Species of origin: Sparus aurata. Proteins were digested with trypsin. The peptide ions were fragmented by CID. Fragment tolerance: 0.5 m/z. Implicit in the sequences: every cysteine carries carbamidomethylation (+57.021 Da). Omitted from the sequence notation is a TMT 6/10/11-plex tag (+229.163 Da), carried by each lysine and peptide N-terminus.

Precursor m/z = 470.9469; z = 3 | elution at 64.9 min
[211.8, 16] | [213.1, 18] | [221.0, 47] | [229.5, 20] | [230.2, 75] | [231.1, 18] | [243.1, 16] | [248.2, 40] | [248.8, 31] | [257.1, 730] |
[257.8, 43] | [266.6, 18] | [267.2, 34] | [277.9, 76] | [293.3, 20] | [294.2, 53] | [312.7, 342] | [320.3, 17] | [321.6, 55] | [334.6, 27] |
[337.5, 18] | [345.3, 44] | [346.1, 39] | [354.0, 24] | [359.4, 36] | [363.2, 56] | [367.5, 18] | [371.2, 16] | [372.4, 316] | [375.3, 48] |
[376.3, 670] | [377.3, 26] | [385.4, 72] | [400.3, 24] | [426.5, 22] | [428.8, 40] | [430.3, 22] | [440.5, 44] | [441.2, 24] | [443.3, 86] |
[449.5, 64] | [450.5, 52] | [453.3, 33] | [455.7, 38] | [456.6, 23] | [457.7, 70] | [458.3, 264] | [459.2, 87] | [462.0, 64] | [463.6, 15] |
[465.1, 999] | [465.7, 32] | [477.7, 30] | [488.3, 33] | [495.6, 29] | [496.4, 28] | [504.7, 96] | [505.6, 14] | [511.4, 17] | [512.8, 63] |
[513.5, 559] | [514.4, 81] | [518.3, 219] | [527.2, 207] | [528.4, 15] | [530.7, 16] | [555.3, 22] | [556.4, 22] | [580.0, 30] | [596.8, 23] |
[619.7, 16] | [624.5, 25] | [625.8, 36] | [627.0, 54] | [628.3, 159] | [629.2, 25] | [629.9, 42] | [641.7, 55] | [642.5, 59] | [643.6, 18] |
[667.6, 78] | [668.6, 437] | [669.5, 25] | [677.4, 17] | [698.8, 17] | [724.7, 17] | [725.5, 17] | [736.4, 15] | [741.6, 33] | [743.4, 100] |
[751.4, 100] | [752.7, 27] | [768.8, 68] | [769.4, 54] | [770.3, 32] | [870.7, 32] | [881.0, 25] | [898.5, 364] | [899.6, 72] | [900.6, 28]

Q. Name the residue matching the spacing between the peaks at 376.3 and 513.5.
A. Subtraction gives 137.2, which matches the residue mass of histidine (H) (137.1).

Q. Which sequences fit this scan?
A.
#1 EVPITEHK: 99%

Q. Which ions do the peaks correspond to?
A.
  376.3 y1
  513.5 y2
  257.1 y2++
  642.5 y3
  743.4 y4
  372.4 y4++
  428.8 y5++
  458.3 b2
  555.3 b3
  668.6 b4
  769.4 b5
  898.5 b6
  518.3 b7++
  751.4 b5-H2O
  430.3 a2
  527.2 y7++ or a3
  465.1 prec-H2O+++
  377.3 y1 iso1
  459.2 b2 iso1
  514.4 y2 iso1
  643.6 y3 iso1
  669.5 b4 iso1
  770.3 b5 iso1
  899.6 b6 iso1